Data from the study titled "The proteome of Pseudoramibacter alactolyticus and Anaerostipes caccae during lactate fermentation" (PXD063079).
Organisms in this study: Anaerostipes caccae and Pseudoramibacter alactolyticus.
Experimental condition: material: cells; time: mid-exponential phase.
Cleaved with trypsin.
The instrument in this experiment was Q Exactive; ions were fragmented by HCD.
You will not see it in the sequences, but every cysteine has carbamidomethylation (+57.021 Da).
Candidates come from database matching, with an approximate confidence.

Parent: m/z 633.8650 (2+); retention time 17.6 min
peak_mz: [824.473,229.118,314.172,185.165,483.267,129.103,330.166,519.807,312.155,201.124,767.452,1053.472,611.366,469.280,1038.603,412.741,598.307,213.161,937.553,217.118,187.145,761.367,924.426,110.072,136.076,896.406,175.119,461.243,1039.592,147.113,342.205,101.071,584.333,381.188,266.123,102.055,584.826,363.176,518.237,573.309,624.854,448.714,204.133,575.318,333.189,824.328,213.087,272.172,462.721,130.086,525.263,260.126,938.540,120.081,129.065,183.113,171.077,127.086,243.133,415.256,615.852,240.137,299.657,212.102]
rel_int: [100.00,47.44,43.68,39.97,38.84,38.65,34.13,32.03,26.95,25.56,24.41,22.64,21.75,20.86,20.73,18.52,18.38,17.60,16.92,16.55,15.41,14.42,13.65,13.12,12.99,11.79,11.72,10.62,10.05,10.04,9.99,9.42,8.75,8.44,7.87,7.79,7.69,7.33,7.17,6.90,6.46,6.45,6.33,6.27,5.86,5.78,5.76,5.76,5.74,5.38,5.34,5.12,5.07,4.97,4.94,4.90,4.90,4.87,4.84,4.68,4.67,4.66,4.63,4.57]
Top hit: VETIGGVKPNPR
Confidence in the match: 99%
Alternative assignments: none in contention
Chemical formula: C55H95N17O17 | Calculated mass: 1265.7092 Da | Precursor error: +4.9 ppm | Intensity explained: 50% | Source protein: Alcohol dehydrogenase, iron-dependent (ANACAC_01728, B0MDT5) | Location: 65-76
Identified fragments:
- y1, 175.119
- y2, 272.172
- y4, 483.267
- y5, 611.366
- y7, 767.452
- y8, 824.473
- y8^2, 412.741
- y9, 937.553
- y9^2, 469.280
- y10, 1038.603
- y10^2, 519.807
- y11^2, 584.333
- b2, 229.118
- b3, 330.166
- y11-18^2, 575.318
- b3-18, 312.155
- a2, 201.124
- precursor-18^2, 624.854
- int PN, 212.102
- E immonium, 102.055
Apparently also in the isolation window: VIEYYHQSAR, charge 2, m/z 633.32; its peaks: b2 213.161, y3 333.189, b3 342.205, y4 461.243, y5 598.307, y6 761.367, y7 924.426, y8 1053.472